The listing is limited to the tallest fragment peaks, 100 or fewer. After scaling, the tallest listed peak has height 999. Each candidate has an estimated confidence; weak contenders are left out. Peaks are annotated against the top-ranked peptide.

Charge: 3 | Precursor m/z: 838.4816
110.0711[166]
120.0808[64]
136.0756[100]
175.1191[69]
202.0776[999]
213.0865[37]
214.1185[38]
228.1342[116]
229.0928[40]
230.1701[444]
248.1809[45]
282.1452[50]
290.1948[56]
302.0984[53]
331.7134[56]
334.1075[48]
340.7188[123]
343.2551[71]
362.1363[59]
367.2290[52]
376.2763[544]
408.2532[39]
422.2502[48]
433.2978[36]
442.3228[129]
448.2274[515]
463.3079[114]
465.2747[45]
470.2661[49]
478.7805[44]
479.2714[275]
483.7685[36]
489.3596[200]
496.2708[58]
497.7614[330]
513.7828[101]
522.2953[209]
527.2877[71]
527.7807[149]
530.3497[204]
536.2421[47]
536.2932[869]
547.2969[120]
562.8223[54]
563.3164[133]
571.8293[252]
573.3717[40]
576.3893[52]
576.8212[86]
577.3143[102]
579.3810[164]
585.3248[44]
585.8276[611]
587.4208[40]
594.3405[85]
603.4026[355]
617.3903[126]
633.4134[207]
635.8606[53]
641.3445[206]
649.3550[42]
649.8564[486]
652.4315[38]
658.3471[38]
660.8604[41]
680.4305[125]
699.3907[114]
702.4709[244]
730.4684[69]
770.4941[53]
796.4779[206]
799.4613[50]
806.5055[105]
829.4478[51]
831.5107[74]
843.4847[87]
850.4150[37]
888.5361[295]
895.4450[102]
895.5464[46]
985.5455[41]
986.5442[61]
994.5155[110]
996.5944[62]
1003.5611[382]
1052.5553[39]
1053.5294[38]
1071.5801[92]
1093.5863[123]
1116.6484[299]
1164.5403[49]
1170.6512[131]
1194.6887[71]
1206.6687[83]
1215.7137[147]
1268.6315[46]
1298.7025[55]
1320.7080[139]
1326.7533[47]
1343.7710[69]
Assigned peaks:
110.0711  Imm-H
136.0756  Imm-Y
214.1185  internal-NV
228.1342  internal-VQ
229.0928  internal-NN
230.1701  intact tag
290.1948  b3++
302.0984  internal-DGE
331.7134  b4-H2O++
340.7188  b4++
343.2551  b1
376.2763  y1
422.2502  b5++
442.3228  b2
470.2661  b6-H2O++
479.2714  b6++
489.3596  y2
527.2877  b7-H2O++
527.7807  b7-NH3++
536.2932  b7++
576.8212  b8-H2O++
577.3143  b8-NH3++
579.3810  b3
585.8276  b8++
603.4026  y3
641.3445  b9-NH3++
649.8564  b9++
652.4315  a4
680.4305  b4
699.3907  b10++
702.4709  y4
831.5107  y5
843.4847  b5
888.5361  y6
985.5455  y7-H2O
986.5442  y7-NH3
1003.5611  y7
1071.5801  b7
1116.6484  y8
1170.6512  b8
1215.7137  y9
1298.7025  b9
1326.7533  y10-NH3
1343.7710  y10
Hits: {"[TMT6plex]-LVHTYNNVQVIDGEVNLK[TMT6plex]": "fairly high, 90%"}
Mods: a TMT 6/10/11-plex tag on the N-terminus and a TMT 6/10/11-plex tag on K18
Calculated monoisotopic mass: 2512.4055 Da

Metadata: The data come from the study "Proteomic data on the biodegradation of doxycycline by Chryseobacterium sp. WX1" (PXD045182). The sample was obtained from Chryseobacterium sp. P567. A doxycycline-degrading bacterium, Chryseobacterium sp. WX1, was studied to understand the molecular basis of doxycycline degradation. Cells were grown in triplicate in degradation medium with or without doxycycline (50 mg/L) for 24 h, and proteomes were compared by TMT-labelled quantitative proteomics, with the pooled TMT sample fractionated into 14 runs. The sample: strain: WX1; material: cells; time: 24 h; medium: doxycycline degradation medium. Cleavage enzyme: trypsin. Instrument = Orbitrap Exploris 480; fragmentation = HCD.